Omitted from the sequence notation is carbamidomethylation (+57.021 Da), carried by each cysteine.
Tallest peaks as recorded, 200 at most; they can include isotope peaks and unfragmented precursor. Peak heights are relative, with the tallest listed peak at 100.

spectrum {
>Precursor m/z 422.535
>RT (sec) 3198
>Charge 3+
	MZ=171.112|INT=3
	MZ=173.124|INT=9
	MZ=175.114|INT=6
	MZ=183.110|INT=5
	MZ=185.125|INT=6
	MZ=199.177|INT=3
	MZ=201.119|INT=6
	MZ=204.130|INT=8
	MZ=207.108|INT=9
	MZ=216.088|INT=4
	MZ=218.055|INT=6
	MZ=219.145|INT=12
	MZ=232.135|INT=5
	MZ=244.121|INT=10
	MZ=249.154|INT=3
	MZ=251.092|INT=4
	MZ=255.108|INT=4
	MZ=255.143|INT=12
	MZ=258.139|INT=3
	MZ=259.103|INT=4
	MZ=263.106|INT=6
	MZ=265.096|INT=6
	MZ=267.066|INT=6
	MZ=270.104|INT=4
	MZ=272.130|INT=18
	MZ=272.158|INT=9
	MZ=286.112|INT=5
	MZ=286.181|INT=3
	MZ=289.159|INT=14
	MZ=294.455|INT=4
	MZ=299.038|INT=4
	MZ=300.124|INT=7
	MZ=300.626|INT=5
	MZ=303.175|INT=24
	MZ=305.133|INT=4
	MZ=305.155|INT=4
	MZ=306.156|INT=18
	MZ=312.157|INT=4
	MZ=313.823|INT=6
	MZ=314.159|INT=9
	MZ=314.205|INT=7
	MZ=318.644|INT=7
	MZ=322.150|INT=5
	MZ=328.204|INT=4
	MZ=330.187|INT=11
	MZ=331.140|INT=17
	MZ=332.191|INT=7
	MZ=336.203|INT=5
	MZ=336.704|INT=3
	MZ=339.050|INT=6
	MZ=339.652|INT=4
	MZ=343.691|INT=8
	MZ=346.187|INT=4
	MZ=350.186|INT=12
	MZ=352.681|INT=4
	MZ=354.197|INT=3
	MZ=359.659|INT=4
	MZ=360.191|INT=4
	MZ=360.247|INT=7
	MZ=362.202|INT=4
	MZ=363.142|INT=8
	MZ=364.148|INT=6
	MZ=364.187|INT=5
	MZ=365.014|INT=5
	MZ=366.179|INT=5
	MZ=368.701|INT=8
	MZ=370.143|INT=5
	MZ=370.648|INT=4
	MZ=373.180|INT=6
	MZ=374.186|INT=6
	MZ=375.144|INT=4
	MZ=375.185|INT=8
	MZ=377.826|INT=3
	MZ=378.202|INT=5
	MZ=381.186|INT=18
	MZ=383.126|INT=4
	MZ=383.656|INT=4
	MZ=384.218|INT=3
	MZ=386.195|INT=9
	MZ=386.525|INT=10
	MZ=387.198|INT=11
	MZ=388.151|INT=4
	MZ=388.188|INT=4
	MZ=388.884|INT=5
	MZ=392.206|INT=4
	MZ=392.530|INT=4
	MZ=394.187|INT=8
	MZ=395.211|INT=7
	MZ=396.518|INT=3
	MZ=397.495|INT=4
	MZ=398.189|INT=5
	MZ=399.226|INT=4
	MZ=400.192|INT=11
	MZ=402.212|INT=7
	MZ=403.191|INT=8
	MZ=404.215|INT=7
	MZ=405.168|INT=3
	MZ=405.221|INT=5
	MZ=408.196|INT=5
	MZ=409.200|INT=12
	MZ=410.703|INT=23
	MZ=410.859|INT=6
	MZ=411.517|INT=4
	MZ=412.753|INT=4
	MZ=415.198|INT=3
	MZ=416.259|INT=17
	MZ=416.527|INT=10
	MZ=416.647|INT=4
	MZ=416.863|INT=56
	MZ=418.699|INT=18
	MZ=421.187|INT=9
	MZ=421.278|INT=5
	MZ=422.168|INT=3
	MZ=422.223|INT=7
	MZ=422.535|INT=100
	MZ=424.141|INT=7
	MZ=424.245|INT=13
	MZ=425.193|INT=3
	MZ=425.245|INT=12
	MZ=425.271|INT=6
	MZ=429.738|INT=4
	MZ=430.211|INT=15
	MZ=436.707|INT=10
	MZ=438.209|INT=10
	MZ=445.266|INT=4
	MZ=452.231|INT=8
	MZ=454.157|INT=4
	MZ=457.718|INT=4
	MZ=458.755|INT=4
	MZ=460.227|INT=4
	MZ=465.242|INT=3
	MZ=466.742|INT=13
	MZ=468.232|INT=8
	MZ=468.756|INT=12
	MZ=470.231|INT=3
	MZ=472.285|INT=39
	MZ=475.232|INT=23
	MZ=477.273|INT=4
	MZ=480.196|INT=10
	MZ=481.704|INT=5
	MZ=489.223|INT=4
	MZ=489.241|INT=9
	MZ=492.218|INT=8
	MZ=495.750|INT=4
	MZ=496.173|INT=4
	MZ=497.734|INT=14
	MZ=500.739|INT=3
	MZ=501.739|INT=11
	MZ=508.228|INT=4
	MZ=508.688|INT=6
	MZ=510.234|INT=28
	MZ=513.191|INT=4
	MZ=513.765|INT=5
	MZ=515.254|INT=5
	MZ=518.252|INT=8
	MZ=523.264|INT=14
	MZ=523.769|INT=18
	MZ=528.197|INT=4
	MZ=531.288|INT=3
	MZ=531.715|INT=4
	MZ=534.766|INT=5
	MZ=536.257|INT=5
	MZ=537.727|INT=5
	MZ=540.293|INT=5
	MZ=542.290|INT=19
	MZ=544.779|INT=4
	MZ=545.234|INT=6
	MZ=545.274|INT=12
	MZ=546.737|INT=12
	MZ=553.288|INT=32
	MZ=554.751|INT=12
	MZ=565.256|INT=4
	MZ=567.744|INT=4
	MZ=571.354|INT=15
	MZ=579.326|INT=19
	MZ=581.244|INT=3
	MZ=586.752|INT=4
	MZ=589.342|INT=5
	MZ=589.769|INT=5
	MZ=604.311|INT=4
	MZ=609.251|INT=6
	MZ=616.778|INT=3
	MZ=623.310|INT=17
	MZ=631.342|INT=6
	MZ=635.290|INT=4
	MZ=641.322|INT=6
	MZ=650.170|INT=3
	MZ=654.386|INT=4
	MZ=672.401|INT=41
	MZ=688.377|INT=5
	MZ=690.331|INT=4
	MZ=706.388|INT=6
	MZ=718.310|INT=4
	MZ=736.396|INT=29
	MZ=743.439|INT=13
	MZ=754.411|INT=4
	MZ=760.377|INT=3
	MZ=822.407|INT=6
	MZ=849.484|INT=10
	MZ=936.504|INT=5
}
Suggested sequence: no confident match
Observed mass: 1264.583 Da

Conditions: The enzyme used for digestion was trypsin. Measured on impact II.